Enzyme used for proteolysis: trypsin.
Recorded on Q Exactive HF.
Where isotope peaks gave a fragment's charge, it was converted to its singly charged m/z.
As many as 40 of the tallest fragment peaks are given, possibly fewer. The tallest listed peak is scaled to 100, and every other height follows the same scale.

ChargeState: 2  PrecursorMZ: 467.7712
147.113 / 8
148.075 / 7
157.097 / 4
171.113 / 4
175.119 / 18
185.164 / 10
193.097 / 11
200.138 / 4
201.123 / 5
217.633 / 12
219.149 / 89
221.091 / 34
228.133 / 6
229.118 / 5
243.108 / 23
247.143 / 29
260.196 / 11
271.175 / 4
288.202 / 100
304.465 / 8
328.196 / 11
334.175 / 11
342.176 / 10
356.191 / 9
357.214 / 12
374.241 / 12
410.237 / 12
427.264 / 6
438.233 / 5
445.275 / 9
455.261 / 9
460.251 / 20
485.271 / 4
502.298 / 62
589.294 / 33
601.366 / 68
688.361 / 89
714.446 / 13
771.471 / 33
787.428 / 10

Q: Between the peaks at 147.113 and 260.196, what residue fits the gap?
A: Observed difference: 113.083. Matching residue: leucine or isoleucine (L/I). Residue mass: 113.084.

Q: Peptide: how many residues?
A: Length: 9 residues.

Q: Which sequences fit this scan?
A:
  YGIVGANLK 0.99

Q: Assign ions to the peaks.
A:
y1	147.11
a2	193.10
b2	221.09
int. VGA	228.13
int. GAN	243.11
y2	260.20
b3	334.18
int. VGAN	342.18
int. GANL	356.19
y3-NH3	357.21
y3	374.24
y4-H2O	427.26
y4	445.28
y5-NH3	485.27
y5	502.30
y6	601.37
y7	714.45
y8	771.47

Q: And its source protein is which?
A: Methylcrotonoyl-CoA carboxylase beta chain, mitochondrial (MCCC2, Q9HCC0), residues 318 to 326.

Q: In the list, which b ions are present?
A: b2 and b3.